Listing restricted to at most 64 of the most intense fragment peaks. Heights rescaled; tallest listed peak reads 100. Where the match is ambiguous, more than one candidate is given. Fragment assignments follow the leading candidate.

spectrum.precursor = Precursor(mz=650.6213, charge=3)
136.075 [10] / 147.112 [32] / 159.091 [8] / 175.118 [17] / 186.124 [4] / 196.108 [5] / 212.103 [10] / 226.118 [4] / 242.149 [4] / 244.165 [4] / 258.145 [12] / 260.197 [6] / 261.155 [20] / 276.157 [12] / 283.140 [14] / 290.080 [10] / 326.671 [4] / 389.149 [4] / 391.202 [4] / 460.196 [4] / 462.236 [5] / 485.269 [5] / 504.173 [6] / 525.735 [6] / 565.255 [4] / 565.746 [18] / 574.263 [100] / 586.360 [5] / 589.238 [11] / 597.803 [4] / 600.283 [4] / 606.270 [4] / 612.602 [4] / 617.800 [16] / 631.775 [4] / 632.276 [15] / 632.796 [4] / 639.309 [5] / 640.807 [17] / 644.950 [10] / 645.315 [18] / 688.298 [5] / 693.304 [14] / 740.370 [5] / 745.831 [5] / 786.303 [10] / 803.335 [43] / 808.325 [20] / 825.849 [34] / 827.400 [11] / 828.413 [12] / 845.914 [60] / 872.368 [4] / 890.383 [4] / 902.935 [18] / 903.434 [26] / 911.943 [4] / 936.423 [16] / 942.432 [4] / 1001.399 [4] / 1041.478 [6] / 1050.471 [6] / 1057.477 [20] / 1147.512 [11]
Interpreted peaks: y1 +K at 147.112 | y2 +E at 276.157 | y3 +W at 462.236 | y5 +C(+57.02)A at 693.304 | y6 +D at 808.325 | y7 +K at 936.423 | y8 +N at 1050.471 | y8++ at 525.735 | y9 +P at 1147.512 | y9++ at 574.263 | y10++ +D at 631.775 | y12++ +EV at 745.831 | y13++ +C(+57.02) at 825.849 | y15+++ +GK at 612.602 | b4 at 460.196 | b5 +E at 589.238 | b6 +V at 688.298 | b7 +D at 803.335 | y2-H2O at 258.145 | y9-H2O++ at 565.255 | y9-NH3++ at 565.746 | b3-NH3 at 283.140 | b7-NH3 at 786.303 | precursor-NH3+++ at 644.950 | int GK at 186.124 | int PN at 212.103 | int C(+57.02)E at 290.080 | int C(+57.02)EV at 389.149 | int C(+57.02)EVD at 504.173 | immonium W at 159.091
ID: NGKC(+57.02)EVDPNKDC(+57.02)AWEK
Est. probability: 99%
Mods: carbamidomethylation on C4 and carbamidomethylation on C12
Elemental formula: C80H124N24O29S2
Mass error: +0.7 ppm
Share of listed intensity explained: 56%
Backbone bonds with an ion: 13 of 15
Precursor neutral mass: 1948.842 Da

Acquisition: The peptides come from proteins digested with trypsin.